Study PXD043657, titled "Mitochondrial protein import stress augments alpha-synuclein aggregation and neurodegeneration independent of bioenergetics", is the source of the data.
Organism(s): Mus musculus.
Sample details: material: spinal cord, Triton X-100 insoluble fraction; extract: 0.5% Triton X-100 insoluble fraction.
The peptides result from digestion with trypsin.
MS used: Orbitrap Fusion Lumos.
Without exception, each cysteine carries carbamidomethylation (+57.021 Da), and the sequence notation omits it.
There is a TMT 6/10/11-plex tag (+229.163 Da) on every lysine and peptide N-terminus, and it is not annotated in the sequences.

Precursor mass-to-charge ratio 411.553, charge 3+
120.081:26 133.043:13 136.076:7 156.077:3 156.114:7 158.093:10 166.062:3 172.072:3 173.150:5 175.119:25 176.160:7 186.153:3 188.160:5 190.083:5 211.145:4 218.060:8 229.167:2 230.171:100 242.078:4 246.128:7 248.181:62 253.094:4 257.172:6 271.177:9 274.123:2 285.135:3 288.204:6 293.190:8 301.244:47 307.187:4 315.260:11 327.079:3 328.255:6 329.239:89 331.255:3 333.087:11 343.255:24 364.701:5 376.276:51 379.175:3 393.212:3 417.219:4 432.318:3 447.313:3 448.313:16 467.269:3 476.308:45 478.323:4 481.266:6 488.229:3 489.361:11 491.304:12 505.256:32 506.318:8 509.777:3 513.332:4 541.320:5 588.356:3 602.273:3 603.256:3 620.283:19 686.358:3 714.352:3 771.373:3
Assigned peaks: 120.08 F immonium, 133.04 C(cam) immonium, 158.09 y1-NH3, 175.12 y1, 218.06 GC internal, 230.17 cleaved tag, 246.13 CL-CO internal, 253.09 HD internal, 271.18 y2-NH3, 274.12 CL internal, 285.14 FH internal, 288.20 y2, 301.24 a1, 307.19 b3(2+), 329.24 b1, 333.09 DGC internal, 364.70 b4(2+), 379.18 y6(2+), 393.21 b5(2+), 448.31 a2, 476.31 b2, 488.23 y4-NH3, 505.26 y4, 602.27 y5-H2O, 603.26 y5-NH3, 620.28 y5
Candidate peptides:
1. VFHDGCLR [0.99]
Mods: only the fixed ones | Formula: C51[13C]4H86N15[15N]O14S | Calculated monoisotopic mass: 1231.6335 Da | Matched intensity: 61% | Cleavages seen: 7 of 7 | From protein: PHD finger protein 24 (Phf24, Q80TL4) | Position in protein: 153-160 | Neutral mass: 1231.637 Da